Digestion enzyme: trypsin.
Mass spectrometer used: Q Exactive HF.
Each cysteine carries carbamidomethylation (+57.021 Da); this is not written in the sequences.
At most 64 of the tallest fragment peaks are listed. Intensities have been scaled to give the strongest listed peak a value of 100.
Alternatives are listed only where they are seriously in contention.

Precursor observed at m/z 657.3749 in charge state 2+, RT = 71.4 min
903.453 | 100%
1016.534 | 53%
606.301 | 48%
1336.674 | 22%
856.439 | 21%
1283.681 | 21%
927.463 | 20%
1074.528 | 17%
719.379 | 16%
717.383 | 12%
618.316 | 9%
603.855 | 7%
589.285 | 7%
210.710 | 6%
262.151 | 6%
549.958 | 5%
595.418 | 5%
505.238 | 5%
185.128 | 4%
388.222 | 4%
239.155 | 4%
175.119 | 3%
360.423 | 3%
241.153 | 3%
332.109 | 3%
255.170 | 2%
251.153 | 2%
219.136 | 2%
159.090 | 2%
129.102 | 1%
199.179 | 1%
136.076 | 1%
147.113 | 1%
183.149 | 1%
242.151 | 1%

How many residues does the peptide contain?
Residues: 13.

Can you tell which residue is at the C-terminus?
R, arginine.

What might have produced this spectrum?
LALLGEVLGADSR
How sure: 99%

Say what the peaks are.
y1 175.119; b2 185.128; internal LGA 242.151; y2 262.151; y5 505.238; y6 618.316; y7 717.383; y9 903.453; y10 1016.534